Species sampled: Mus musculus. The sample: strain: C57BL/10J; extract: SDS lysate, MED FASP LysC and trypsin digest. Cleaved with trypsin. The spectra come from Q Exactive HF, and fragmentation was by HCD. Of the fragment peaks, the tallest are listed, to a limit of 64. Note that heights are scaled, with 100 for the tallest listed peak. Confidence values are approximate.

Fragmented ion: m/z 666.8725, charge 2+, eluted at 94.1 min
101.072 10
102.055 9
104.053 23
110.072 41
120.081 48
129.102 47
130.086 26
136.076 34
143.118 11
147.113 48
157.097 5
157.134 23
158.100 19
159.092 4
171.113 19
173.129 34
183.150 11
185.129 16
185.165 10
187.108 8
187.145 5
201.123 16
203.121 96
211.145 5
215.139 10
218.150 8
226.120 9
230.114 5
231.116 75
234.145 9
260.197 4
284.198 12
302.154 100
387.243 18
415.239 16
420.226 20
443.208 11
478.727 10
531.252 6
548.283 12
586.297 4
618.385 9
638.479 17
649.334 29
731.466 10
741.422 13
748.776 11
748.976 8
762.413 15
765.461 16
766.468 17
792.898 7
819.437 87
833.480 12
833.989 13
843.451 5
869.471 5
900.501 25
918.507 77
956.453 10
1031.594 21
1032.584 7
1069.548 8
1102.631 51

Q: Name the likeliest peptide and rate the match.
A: MVAIVGLTQWSK
ID confidence: high, 99%

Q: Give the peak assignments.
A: 101.072 immonium Q, 104.053 immonium M, 129.102 y(1)-H2O, 130.086 y(1)-NH3, 143.118 internal-VA-CO, 147.113 y(1), 157.097 internal-VG, 157.134 internal-AI-CO, 159.092 immonium W, 171.113 internal-VA, 185.129 internal-AI, 187.145 internal-LT-CO, 203.121 a(2), 215.139 internal-LT, 230.114 internal-TQ, 231.116 b(2), 234.145 y(2), 284.198 internal-VAI, 302.154 b(3), 387.243 a(4), 415.239 b(4), 420.226 y(3), 531.252 y(4)-NH3, 548.283 y(4), 649.334 y(5), 762.413 y(6), 819.437 y(7), 900.501 y(8)-H2O, 918.507 y(8), 1031.594 y(9), 1102.631 y(10)

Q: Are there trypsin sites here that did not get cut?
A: Missed sites: 0.